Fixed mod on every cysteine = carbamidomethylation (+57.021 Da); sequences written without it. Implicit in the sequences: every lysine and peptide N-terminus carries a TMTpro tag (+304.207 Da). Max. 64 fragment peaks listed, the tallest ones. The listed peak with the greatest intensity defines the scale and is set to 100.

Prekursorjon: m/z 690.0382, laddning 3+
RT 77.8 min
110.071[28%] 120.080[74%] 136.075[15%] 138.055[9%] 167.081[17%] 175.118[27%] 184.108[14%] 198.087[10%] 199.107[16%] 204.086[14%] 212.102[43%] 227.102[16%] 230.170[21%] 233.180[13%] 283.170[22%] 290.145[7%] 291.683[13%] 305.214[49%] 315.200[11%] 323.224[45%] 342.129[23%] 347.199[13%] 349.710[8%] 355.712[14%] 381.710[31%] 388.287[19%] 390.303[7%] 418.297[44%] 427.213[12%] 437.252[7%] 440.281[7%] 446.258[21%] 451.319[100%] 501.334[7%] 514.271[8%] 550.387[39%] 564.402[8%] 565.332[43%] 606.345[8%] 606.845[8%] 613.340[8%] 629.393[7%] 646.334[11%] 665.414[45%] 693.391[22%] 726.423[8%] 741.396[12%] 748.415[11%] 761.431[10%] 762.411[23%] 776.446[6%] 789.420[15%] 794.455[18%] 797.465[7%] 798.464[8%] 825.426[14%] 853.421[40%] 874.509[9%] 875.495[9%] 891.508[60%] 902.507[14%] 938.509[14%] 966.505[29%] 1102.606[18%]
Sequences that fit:
1. LM[+15.9949]QCLPNPEDVK, probability 99%
Protein: C4b-binding protein alpha chain (C4BPA, P04003)
Location: 555-566
Observed mass: 2067.093 Da
Annotated peaks: 305.214 cleaved tag, 342.129 PED internal, 390.303 a1, 418.297 b1, 437.252 y5-H2O 2+, 446.258 y5 2+, 451.319 y1, 501.334 b2-CH4SO, 550.387 y2, 565.332 b2, 629.393 b3-CH4SO, 665.414 y3, 693.391 b3, 776.446 y4-H2O, 789.420 b4-CH4SO, 794.455 y4, 825.426 a4, 853.421 b4, 891.508 y5, 902.507 b5-CH4SO, 938.509 a5, 966.505 b5, 1102.606 y7

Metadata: Sample source (organism): Homo sapiens. Digestion: trypsin. Peptides were fragmented with HCD and the spectra were recorded on Orbitrap Exploris 480.